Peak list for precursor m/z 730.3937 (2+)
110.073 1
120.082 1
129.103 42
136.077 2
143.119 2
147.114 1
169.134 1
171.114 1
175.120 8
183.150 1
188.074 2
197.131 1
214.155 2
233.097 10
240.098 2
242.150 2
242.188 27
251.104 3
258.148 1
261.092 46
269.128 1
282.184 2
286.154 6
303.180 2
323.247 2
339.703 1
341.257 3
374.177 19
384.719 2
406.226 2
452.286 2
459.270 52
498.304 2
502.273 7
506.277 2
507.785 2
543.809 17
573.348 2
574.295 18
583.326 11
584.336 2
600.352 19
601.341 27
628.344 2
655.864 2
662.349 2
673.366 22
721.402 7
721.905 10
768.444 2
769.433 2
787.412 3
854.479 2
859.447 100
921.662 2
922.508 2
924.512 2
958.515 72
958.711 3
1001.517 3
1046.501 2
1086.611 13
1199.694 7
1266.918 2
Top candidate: MELKVWVDGVQR
Match confidence: 99%
Modifications: none
Monoisotopic mass: 1458.7653 Da
Mass error: +5.2 ppm
Intensity explained: 80%
Cleavages seen: 9 of 11
Protein's organism: Homo sapiens
Neutral mass: 1458.773 Da
Fragment matches:
175.120 y(1)
303.180 y(2)
459.270 y(4)
574.295 y(5)
673.366 y(6)
859.447 y(7)
958.515 y(8)
1086.611 y(9)
543.809 y(9)++
1199.694 y(10)
600.352 y(10)++
261.092 b(2)
374.177 b(3)
502.273 b(4)
601.341 b(5)
1001.517 b(8)
286.154 y(2)-NH3
655.864 y(11)-H2O++
583.326 b(5)-H2O
233.097 a(2)
573.348 a(5)
242.188 internal LK
341.257 internal LKV

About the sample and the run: Organism of origin: Homo sapiens. The proteins had been digested by trypsin. Fragmentation technique: HCD.